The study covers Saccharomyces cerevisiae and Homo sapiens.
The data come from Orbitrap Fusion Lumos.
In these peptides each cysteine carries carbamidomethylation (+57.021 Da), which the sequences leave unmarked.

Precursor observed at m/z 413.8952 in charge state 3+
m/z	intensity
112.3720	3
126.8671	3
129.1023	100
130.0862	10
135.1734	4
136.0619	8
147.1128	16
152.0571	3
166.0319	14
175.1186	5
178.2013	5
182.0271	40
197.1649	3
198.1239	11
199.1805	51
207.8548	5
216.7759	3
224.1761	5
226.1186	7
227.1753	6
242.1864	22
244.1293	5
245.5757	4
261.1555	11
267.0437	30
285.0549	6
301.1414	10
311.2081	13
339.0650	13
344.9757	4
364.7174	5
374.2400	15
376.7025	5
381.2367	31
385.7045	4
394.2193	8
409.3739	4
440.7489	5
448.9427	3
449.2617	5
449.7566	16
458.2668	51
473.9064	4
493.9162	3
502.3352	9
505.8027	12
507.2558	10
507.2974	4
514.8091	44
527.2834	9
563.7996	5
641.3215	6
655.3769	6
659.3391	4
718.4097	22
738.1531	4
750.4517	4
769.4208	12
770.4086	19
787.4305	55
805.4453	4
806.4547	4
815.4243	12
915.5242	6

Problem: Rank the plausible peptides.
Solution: IIKS[Phospho]SEKLNK (0.90); IIKSS[Phospho]EKLNK (0.05)
The site of the modification is ambiguous.

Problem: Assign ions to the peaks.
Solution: 129.1023: y1-H2O, 787.4305: y7-H3PO4, 199.1805: a2, 458.2668: y8-H3PO4^2, 514.8091: y9-H3PO4^2, 381.2367: parent-H3PO4^3, 242.1864: internal-IK, 718.4097: y6, 147.1128: y1, 374.2400: y3, 261.1555: y2, 507.2558: y8^2, 130.0862: y1-NH3, 502.3352: y4, 394.2193: y7-H3PO4^2, 915.5242: y8-H3PO4, 227.1753: b2, 563.7996: y9^2, 244.1293: y2-NH3

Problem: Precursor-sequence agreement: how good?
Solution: Theoretical m/z = 413.8951, thus error = +0.2 ppm.

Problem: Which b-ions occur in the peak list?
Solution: b2.

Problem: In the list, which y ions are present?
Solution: y1, y2, y3, y4, y6, y8 and y9.